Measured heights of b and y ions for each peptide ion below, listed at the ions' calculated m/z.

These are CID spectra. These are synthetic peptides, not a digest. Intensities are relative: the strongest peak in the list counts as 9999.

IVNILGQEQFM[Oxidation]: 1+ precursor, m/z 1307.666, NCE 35
{440.29, 600} b4
{441.18, 400} y3
{553.37, 1200} b5
{570.22, 500} y4
{610.39, 500} b6
{698.28, 1200} y5
{738.45, 3701} b7
{755.30, 6098} y6
{867.49, 5297} b8
{868.39, 4399} y7
{981.47, 1500} y8
{995.55, 5400} b9
{1095.51, 4599} y9
{1142.62, 9999} b10
{1194.58, 100} y10

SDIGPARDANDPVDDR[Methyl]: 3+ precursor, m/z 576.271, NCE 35
{189.13, 100} y1
{203.07, 100} b2
{304.16, 700} y2
{308.16, 2099} y5²⁺
{316.15, 600} b3
{365.67, 300} y6²⁺
{373.17, 800} b4
{419.19, 500} y3
{422.69, 100} y7²⁺
{442.22, 200} b9²⁺
{499.24, 400} b10²⁺
{518.26, 500} y4
{541.26, 700} b6
{556.75, 3300} b11²⁺
{593.78, 200} y10²⁺
{605.28, 100} b12²⁺
{615.31, 3300} y5
{629.29, 100} y11²⁺
{654.81, 200} b13²⁺
{677.82, 3899} y12²⁺
{697.36, 400} b7
{706.33, 9999} y13²⁺
{712.33, 500} b14²⁺
{730.34, 500} y6
{762.87, 2600} y14²⁺
{769.84, 100} b15²⁺
{844.38, 300} y7
{883.43, 200} b9
{997.47, 200} b10
{1112.50, 700} b11

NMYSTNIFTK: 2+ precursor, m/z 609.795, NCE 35
{246.09, 1899} b2
{248.16, 400} y2
{395.23, 1100} y3
{409.15, 2900} b3
{487.25, 300} y8²⁺
{496.19, 700} b4
{508.31, 300} y4
{552.77, 1100} y9²⁺
{622.36, 500} y5
{723.40, 1000} y6
{810.44, 4899} y7
{824.36, 500} b7
{971.43, 200} b8
{973.50, 9999} y8
{1072.48, 400} b9